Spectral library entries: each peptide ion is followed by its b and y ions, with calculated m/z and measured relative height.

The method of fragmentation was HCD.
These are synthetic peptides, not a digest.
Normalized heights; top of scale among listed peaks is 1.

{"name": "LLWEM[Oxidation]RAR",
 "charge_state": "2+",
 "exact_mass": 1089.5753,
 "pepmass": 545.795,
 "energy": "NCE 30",
 "mass": [175.119,432.711,275.150,227.175,489.253,864.414,916.471,549.293,413.255,246.156],
 "y": [1.00,0.65,0.54,0.45,0.35,0.26,0.23,0.11,0.10,0.08],
 "label": ["y1","y6^2","y4^2","b2","y7^2","y6","b7","y4","b3","y2"]}

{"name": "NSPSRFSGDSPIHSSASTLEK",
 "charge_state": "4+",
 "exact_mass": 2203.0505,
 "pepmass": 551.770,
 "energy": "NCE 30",
 "mass": [668.332,147.113,480.243,543.253,822.420,628.828,202.082,635.982,697.343,686.341,714.852,959.479,689.337,585.312,276.155,735.388,1045.511,758.368,389.239],
 "y": [1.00,0.38,0.34,0.31,0.30,0.27,0.26,0.21,0.20,0.18,0.17,0.15,0.13,0.12,0.09,0.08,0.07,0.07,0.05],
 "label": ["y19^3","y1","y9^2","b16^3","y8","y12^2","b2","y18^3","y20^3","y13^2","y14^2","y9","b6","y11^2","y2","y7","y20^2","y15^2","y3"]}

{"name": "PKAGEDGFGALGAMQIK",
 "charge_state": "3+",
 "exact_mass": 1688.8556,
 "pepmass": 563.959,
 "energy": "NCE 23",
 "mass": [647.354,465.719,760.439,522.261,380.723,930.432,590.333,519.296,888.497,802.373,859.394,401.690,147.113,550.772,430.201,226.155,831.476,715.840,483.256,598.283,655.305,586.291,260.197,388.255,772.382,444.752,324.181,732.861,518.286,416.241,299.645,1043.516,546.797,796.909,295.670,297.192,354.214,328.156],
 "y": [1.00,0.25,0.24,0.23,0.22,0.21,0.13,0.10,0.08,0.07,0.06,0.05,0.05,0.05,0.05,0.04,0.04,0.04,0.04,0.04,0.04,0.03,0.03,0.03,0.02,0.02,0.02,0.01,0.01,0.01,0.01,0.01,0.01,0.01,0.01,0.01,0.01,0.01],
 "label": ["y6","b10^2","y7","b11^2","y7^2","b10","y5","y4","y9","b8","b9","b8^2","y1","b12^2","b9^2","b2","y8","b15^2","b5","b6","b7","b13^2","y2","y3","b16^2","y9^2","y6^2","y15^2","y10^2","y8^2","b6^2","b11","y11^2","y16^2","y5^2","b3","b4","b7^2"]}